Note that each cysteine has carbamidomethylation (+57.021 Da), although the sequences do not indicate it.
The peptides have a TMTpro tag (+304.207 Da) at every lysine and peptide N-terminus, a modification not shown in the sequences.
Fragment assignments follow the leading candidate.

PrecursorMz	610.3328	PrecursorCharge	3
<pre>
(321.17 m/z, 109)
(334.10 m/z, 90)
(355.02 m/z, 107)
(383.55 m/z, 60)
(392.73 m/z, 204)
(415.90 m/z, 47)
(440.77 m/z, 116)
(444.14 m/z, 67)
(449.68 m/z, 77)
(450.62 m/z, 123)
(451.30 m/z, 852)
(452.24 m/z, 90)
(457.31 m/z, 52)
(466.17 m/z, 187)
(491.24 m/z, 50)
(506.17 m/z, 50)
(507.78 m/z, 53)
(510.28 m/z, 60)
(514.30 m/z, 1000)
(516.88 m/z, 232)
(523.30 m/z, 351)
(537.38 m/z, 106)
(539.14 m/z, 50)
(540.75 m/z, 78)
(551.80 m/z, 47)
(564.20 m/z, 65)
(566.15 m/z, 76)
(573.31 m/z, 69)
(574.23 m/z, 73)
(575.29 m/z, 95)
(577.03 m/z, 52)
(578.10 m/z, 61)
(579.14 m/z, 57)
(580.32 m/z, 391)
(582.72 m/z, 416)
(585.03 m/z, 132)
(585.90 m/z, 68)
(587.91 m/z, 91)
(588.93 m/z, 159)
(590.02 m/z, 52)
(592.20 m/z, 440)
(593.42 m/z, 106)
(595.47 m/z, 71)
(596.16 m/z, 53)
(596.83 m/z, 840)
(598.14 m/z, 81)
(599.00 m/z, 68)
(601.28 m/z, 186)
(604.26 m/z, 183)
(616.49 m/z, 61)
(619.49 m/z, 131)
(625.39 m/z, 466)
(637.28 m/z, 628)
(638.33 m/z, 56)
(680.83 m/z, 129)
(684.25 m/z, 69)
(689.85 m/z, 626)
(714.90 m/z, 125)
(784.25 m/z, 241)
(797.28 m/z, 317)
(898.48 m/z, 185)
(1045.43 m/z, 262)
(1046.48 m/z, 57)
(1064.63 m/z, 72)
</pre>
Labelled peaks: y(1) +K at 451.30; y(2) +E at 580.32; y(3) +G at 637.28; y(4) +F at 784.25; y(4)^2+ at 392.73; y(5)^2+ +M[+15.9949] at 466.17; y(6)^2+ +T at 516.88; y(7)^2+ +L at 573.31; b(2) +TM at 537.38; b(3) +F at 684.25; b(4) +L at 797.28; b(5) +T at 898.48; b(5)^2+ at 449.68; b(6) +M[+15.9949] at 1045.43; b(6)^2+ at 523.30; b(7)^2+ +F at 596.83; b(8)^2+ +G at 625.39; b(9)^2+ +E at 689.85; b(5)-18^2+ at 440.77; b(6)-18^2+ at 514.30; b(7)-18^2+ at 587.91; b(9)-18^2+ at 680.83; prec-18^3+ at 604.26; y(1) 13C at 452.24; y(3) 13C at 638.33; b(6) 13C at 1046.48
Candidates:
* TMFLTM[+15.9949]FGEK [very high, 99%]
Modifications: oxidation on M6
Elemental formula: C71[13C]14H135N13[15N]4O22S2
Calculated mass: 1827.9760 Da
Precursor error: +0.3 ppm
Bond coverage: 8 of 9
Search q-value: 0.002

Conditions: Sampled organism(s): Homo sapiens. Digestion: trypsin. Mass spectrometer Orbitrap Fusion Lumos, fragmentation CID. Fragments were measured at unit resolution, so match them within 0.5 m/z.